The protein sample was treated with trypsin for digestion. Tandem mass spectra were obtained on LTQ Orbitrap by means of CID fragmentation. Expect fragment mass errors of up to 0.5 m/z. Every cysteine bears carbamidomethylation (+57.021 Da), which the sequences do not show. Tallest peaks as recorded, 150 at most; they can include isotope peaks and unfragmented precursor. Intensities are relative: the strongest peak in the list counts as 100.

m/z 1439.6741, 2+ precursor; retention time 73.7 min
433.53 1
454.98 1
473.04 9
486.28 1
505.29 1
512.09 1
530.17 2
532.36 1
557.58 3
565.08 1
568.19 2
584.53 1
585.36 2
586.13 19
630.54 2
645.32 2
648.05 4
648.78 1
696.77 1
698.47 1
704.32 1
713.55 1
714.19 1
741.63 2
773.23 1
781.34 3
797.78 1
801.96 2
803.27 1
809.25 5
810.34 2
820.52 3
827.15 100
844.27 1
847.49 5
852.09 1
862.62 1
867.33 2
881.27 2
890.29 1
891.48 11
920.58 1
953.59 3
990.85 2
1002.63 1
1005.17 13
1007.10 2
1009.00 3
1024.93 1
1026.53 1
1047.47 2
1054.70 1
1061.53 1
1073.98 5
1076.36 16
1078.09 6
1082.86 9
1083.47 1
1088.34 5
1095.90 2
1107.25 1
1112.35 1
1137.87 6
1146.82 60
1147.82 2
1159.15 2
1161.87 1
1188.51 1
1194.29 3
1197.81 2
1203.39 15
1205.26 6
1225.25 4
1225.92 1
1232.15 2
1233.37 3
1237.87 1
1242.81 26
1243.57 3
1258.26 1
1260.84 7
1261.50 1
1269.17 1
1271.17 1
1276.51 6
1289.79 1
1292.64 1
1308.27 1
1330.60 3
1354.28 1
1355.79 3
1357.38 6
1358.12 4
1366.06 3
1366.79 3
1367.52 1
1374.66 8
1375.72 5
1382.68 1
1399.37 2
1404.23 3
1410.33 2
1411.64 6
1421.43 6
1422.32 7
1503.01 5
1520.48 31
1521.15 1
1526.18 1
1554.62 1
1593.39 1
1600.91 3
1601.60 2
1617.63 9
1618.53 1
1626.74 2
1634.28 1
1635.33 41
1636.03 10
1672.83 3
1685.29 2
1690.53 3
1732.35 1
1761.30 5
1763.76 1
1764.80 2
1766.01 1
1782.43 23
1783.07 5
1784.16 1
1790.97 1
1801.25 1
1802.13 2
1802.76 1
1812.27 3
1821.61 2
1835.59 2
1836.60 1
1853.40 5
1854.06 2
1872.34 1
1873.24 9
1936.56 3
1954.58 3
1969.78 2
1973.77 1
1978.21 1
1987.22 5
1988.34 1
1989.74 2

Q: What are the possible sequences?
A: (+42.01)-SDLDIQIPTAFDPFAEANAGDSGAAAGSK, very strong, 99%

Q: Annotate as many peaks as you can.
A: b4 473.04, b5 586.13, y8 648.05, b7-H2O 809.25, b7 827.15, y11 891.48, y12 1005.17, y13 1076.36, y23^2 1082.86, y24^2 1146.82, y25^2 1203.39, y14 1205.26, y15 1276.51, a12 1330.60, y17 1520.48, y18-H2O 1617.63, y18 1635.33, y19 1782.43, y20-H2O 1835.59, y21-H2O 1936.56, y21 1954.58

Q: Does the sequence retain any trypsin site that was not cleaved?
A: Missed sites: 0.

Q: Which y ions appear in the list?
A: y8, y11, y12, y13, y14, y15, y17, y18, y19, y21, y23, y24 and y25.

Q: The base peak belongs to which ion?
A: The signal at m/z 827.15 is annotated b7: the first 7 residues (SDLDIQI), charge 1+.

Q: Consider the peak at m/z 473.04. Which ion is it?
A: The peak at m/z 473.04 comes from b4, that is, the first 4 residues (SDLD), charge 1+.